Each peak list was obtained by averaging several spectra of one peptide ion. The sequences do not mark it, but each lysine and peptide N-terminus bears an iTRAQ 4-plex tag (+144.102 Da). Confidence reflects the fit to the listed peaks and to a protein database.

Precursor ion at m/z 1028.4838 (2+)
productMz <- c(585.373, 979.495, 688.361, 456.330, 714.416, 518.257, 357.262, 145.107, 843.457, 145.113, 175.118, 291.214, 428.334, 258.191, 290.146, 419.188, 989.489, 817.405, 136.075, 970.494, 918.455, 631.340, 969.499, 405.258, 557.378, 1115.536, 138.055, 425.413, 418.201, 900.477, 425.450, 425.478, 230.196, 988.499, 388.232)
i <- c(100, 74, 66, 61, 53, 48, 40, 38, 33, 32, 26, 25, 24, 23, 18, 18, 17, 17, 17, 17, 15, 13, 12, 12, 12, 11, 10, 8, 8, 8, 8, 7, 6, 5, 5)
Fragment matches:
145.107	cleaved tag
175.118	y1
230.196	a1
258.191	b1
290.146	y2
357.262	b2
419.188	y3
428.334	a3
456.330	b3
518.257	y4
557.378	a4
585.373	b4
631.340	y5
688.361	y6
714.416	b5
817.405	y7
843.457	b6
900.477	b7
918.455	y8
969.499	b8-H3PO4
979.495	precursor-H3PO4++
989.489	y9
1115.536	y11-H3PO4
Ranked matches: {"LVVEEEGS[Phospho]ATEGIVEDR": "very strong, 98%"}
Modified residues: phosphorylation on S8
Theoretical neutral mass: 2054.9531 Da
Intensity explained: 83%

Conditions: The origin of the sample is Plasmodium falciparum. Peptides were fragmented with HCD.